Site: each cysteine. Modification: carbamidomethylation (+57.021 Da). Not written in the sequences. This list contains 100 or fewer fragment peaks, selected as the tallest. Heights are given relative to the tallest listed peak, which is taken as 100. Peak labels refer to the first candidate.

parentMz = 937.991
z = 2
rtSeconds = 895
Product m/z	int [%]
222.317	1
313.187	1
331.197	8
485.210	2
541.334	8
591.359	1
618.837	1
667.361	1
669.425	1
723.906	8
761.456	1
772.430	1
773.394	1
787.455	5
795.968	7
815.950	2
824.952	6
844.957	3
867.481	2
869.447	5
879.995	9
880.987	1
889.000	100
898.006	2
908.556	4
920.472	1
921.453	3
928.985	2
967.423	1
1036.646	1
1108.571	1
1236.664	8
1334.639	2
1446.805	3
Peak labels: y3+ +PSK = 331.197, y5+ +PL = 541.334, y6+ +K = 669.425, y9+ +PAA = 908.556, y10+ +K = 1036.646, y14++ = 761.456, y15++ +S[Phospho] = 844.957, b8+ = 967.423, b12+ = 1334.639, y3-H2O+ = 313.187, y15-H3PO4++ = 795.968, b8-H3PO4+ = 869.447, b11-H3PO4+ = 1108.571, b12-H3PO4+ = 1236.664, b12-H3PO4++ = 618.837, b13-H3PO4++ = 667.361, b14-H3PO4+ = 1446.805, b14-H3PO4++ = 723.906, b15-H3PO4++ = 772.430, b16-H3PO4++ = 815.950, precursor-H3PO4++ = 889.000, precursor-H2O++ = 928.985
Putative IDs:
1) ADS[Phospho]RESLKPAAKPLPSK (80%)
2) ADSRES[Phospho]LKPAAKPLPSK (15%)
The fragments leave the site open.
Observed mass: 1873.967 Da

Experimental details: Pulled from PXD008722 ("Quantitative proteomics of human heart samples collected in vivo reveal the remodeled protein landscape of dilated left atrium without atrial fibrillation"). The sample was taken from Homo sapiens. The protein sample was treated with trypsin for digestion. Instrument and fragmentation method: Q Exactive, HCD.